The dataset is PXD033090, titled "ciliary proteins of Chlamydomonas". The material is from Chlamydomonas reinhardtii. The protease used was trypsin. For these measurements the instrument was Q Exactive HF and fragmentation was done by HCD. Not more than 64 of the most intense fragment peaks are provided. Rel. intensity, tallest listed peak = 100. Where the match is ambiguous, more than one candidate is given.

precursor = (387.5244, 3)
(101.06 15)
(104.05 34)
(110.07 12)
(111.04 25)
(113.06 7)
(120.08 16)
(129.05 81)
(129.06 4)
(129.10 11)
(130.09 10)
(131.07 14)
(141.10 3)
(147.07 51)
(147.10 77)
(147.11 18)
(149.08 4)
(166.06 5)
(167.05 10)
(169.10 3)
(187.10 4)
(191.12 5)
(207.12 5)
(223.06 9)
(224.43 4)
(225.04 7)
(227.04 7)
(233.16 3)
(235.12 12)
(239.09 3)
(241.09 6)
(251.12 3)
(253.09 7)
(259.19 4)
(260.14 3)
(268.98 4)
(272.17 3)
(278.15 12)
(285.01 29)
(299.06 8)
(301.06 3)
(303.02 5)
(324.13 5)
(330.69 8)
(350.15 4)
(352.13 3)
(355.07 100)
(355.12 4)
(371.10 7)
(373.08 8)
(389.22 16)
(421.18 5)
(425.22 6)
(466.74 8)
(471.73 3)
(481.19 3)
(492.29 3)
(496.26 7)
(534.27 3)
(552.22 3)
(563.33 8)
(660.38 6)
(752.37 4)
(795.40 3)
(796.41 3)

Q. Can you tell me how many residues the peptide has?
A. Number of residues: 10.

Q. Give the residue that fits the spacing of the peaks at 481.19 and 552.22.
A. The peaks are 71.03 apart, matching alanine (A) with residue mass 71.04.

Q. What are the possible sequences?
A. MPHDALAFMK
Confidence: 99%

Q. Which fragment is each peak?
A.
104.05,immonium M
110.07,immonium H
120.08,immonium F
129.10,y1-H2O
130.09,y1-NH3
147.11,y1
260.14,y2-H2O
278.15,y2
425.22,y3
466.74,y8²⁺
481.19,b4
496.26,y4
552.22,b5
795.40,y7

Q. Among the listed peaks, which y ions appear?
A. y1, y2, y3, y4, y7 and y8.

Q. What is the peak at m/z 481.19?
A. m/z 481.19 represents b4, namely the first 4 residues (MPHD), charge 1+.

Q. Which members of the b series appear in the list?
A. b4 and b5.

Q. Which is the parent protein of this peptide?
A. Protein kinase domain-containing protein (CHLRE_12g538300v5, A0A2K3D5B0), residues 280 to 289; number of other genes with the same peptide: 1.